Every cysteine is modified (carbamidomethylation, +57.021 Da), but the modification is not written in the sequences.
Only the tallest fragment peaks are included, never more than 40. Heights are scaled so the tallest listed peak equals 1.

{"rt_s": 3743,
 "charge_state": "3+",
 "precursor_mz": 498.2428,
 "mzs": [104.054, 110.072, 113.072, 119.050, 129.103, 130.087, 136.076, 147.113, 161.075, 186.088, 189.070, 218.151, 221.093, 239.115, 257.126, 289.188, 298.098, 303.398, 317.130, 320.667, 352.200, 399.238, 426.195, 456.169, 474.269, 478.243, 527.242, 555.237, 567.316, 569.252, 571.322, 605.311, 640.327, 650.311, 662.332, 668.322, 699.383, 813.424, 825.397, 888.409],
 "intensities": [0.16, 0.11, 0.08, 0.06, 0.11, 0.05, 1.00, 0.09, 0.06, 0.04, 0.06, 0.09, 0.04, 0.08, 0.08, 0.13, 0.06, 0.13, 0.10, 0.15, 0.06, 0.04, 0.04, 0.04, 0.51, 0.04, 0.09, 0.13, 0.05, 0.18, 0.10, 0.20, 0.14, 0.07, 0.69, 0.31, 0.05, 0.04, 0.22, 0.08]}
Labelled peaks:
  136.076 imm(Y)
  662.332 y7
  474.269 y5
  668.322 b6
  825.397 y8
  605.311 y6
  569.252 b5
  104.054 imm(M)
  640.327 a6
  289.188 y3
  129.103 y1-H2O
  110.072 imm(H)
  317.130 internal CGV
  218.151 y2
  147.113 y1
  888.409 b8
  257.126 internal GQA
  239.115 internal TH
  650.311 b6-H2O
  298.098 internal HC
  189.070 internal GM
  352.200 b3
  161.075 internal GM-CO
  130.087 y1-NH3
  399.238 y4-H2O
  186.088 internal GQ
  221.093 internal YG
  456.169 internal THCG
Suggested sequence: ITHCGVYGMGQAAK
Estimated probability: 99%
Modified residues: only the fixed ones | Molecular formula: C63H101N19O19S2 | Error: +6.9 ppm | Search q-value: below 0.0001 | Neutral mass: 1491.707 Da | Residues whose order the peaks leave open: I1-H3, C4-G5, G10-Q11

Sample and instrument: This one is from Drosophila melanogaster. The protein sample was treated with trypsin for digestion. Fragmentation technique: HCD.